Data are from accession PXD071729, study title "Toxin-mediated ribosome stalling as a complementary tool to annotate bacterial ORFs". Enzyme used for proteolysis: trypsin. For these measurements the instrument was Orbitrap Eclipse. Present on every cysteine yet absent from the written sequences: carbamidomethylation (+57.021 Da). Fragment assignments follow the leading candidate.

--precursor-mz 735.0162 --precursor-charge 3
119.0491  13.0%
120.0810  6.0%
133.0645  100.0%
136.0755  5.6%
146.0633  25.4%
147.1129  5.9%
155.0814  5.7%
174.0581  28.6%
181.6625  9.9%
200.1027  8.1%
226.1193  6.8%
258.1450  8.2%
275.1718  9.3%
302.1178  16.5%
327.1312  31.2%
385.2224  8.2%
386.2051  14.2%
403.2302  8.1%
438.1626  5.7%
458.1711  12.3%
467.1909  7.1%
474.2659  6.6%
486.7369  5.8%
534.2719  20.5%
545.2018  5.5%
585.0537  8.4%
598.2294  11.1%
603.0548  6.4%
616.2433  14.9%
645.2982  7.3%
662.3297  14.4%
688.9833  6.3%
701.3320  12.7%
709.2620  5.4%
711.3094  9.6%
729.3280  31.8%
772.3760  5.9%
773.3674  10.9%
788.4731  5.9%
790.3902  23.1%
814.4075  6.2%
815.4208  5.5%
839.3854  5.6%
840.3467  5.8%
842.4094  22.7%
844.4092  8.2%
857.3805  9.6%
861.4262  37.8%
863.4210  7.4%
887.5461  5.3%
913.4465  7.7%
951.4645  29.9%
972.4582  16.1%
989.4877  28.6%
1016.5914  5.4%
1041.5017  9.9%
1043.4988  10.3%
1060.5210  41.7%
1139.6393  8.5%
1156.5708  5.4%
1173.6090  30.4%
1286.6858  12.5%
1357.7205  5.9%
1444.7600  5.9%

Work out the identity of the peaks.
1060.5210 → y9
861.4262 → y7
327.1312 → internal PGGD
1173.6090 → y10
951.4645 → y18++
989.4877 → y8
174.0581 → b1
146.0633 → a1
790.3902 → y6
534.2719 → y4
302.1178 → b2
972.4582 → y8-NH3
662.3297 → y5
386.2051 → y3-NH3
1286.6858 → y11
458.1711 → internal PGGDM
773.3674 → y6-NH3
1043.4988 → y9-NH3
275.1718 → y2
258.1450 → y2-NH3
385.2224 → y3-H2O
403.2302 → y3
200.1027 → internal AQ
645.2982 → y5-NH3
226.1193 → internal QP
1357.7205 → y12
147.1129 → y1
1444.7600 → y13
486.7369 → y8-NH3++
155.0814 → internal PG
545.2018 → internal PGGDMS
1156.5708 → y10-NH3

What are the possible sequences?
[Acetyl]-MQPGGDMSALLAQAQQMQQK [confident]

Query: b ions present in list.
b1 and b2.

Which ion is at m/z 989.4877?
The ion observed at m/z 989.4877 is y8. It represents the last 8 residues (QAQQMQQK), charge 1+.

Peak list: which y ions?
y1, y2, y3, y4, y5, y6, y7, y8, y9, y10, y11, y12, y13 and y18.